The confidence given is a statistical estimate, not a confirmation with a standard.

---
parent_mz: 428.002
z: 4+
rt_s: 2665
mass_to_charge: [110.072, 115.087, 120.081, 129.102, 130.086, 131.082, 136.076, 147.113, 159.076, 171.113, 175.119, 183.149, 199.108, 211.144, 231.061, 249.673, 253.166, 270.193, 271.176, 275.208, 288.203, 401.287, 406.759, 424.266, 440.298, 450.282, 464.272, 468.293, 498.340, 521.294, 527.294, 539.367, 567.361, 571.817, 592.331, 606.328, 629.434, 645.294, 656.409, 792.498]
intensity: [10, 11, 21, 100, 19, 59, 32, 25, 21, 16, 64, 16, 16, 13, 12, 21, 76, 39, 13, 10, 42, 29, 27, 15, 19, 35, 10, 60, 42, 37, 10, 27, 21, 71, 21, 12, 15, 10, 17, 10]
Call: LRPTVTNDRSAPIIR
Confidence: 80%
Other candidates: LRPTVTNDRSAPLIR - 20%
These differ only by I and L, which have the same mass.
Explained peaks (best match):
131.082  internal SA-CO
159.076  internal SA
171.113  internal PT-CO
175.119  y1
183.149  internal PI-CO
199.108  internal PT
211.144  internal PI
249.673  y4 2+
253.166  b2-NH3
270.193  b2
271.176  y2-NH3
288.203  y2
401.287  y3
406.759  y7 2+
440.298  a4
450.282  b4-H2O
464.272  y8 2+
468.293  b4
498.340  y4
521.294  y9 2+
527.294  b9 2+
539.367  a5
567.361  b5
571.817  y10 2+
606.328  b11 2+
656.409  y6

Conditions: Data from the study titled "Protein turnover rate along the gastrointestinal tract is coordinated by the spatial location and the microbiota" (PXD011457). Species sampled: Mus musculus. Recorded for this sample: fraction: SAX fraction pH 11. The proteins were cleaved with trypsin. These are HCD spectra.